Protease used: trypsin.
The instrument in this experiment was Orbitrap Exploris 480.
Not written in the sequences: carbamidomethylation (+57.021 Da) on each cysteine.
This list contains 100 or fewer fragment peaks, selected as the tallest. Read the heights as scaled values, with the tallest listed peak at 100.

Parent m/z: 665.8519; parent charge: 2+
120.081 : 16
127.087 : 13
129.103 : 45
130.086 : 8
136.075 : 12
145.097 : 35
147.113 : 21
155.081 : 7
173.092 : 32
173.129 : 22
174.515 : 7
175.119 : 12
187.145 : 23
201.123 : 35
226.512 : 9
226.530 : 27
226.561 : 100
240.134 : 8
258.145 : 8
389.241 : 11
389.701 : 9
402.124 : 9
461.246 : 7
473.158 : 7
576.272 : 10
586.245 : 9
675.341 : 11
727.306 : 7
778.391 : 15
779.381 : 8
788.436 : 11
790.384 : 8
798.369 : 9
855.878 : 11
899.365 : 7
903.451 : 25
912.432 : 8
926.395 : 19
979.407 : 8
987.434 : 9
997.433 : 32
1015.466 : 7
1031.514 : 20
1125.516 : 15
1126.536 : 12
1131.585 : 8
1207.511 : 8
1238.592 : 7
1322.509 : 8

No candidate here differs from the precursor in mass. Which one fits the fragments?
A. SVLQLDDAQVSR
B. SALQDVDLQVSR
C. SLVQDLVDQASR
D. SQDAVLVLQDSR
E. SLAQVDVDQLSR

C, sequence SLVQDLVDQASR.

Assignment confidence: 99%
Identified fragments:
a2: 173.129
y1: 175.119
b2: 201.123
y4: 461.246
y5: 576.272
y6: 675.341
y7: 788.436
y8: 903.451
y9: 1031.514